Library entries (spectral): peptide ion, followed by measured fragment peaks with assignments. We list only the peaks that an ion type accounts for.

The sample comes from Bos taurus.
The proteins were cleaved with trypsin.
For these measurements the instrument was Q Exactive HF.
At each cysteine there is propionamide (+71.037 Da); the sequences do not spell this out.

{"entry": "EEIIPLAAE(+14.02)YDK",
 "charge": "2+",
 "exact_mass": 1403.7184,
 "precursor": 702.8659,
 "data": {"129.102": [42, "y1-H2O"], "130.086": [22, "y1-NH3"], "136.076": [26, "immonium Y"], "147.113": [40, "y1"], "183.149": [62, "internal-IP-CO"], "211.144": [53, "internal-IP"], "231.097": [103, "a2"], "241.081": [113, "b2-H2O"], "259.092": [668, "b2"], "262.140": [25, "y2"], "282.180": [63, "internal-PLA"], "286.140": [39, "internal-AAE(+14.02)"], "344.182": [23, "a3"], "353.216": [68, "internal-PLAA"], "354.165": [218, "b3-H2O"], "372.176": [387, "b3"], "425.200": [65, "y3"], "460.739": [111, "y8++"], "467.247": [21, "b4-H2O"], "485.259": [22, "b4"], "496.276": [88, "internal-PLAAE(+14.02)"], "568.260": [78, "y4"], "639.297": [95, "y5"], "659.336": [64, "internal-PLAAE(+14.02)Y"], "710.336": [146, "y6"], "823.414": [56, "y7"], "902.455": [23, "y8-H2O"], "920.469": [999, "y8"], "1033.555": [107, "y9"]}}
Estimated probability: 0.90